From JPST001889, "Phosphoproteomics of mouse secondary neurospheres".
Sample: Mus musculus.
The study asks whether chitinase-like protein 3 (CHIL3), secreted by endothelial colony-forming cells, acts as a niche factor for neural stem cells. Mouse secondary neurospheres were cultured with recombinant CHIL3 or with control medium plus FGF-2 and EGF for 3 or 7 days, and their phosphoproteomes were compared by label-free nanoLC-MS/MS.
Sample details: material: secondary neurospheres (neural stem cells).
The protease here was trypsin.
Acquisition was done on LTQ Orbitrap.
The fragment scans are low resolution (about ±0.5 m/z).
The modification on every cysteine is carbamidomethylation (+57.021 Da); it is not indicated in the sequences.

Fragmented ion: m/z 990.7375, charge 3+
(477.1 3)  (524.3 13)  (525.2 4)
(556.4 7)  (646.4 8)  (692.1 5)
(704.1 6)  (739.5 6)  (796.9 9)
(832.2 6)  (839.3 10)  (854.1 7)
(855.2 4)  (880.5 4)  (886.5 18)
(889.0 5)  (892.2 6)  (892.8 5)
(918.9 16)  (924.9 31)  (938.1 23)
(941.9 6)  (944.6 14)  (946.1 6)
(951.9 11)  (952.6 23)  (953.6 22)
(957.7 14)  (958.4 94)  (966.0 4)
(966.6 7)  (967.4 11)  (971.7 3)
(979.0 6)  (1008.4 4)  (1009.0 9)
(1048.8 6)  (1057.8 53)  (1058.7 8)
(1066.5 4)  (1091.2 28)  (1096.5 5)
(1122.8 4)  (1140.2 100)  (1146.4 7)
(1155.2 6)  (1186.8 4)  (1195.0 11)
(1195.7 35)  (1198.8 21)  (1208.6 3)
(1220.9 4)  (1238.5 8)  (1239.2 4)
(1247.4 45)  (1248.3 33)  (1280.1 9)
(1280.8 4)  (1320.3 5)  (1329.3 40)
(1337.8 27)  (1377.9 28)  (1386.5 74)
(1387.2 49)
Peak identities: 477.1 is b4 | 524.3 is y10(2+) | 556.4 is y6 | 646.4 is y12(2+) | 692.1 is b6 | 704.1 is y13(2+) | 739.5 is y14(2+) | 796.9 is y15(2+) | 839.3 is b7 | 886.5 is y23(3+) | 889.0 is y17-H3PO4(2+) | 924.9 is y24(3+) | 938.1 is y17(2+) | 958.4 is precursor-H3PO4(3+) | 967.4 is b8 | 1066.5 is y19(2+) | 1091.2 is y20-H3PO4(2+) | 1096.5 is b9 | 1140.2 is y20(2+) | 1155.2 is y21-H3PO4(2+) | 1195.0 is y21-H2O(2+) | 1198.8 is y22-H3PO4(2+) or b20-H2O(2+) | 1238.5 is y22-H2O(2+) | 1247.4 is y22(2+) | 1280.1 is b22(2+) or y23-H3PO4(2+) | 1329.3 is y23(2+) | 1337.8 is y24-H3PO4(2+) | 1386.5 is y24(2+)
Call: VVDYSQFQES[Phospho]DDADEDYGRDSGPPAK, very high, 99%
PTMs: phosphorylation on S10
Formula: C122H177N32O53P
Calculated mass: 2969.1876 Da
Mass error: +1.0 ppm
Explained intensity: 60%
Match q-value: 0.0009
From protein: Nuclear ubiquitous casein and cyclin-dependent kinase substrate 1 (Nucks1, Q80XU3)
Location: 10-35
Organism: Mus musculus
Residues whose order the peaks leave open: S5-Q6, S10-D11, E15-D16, Y17-D20, S21-K26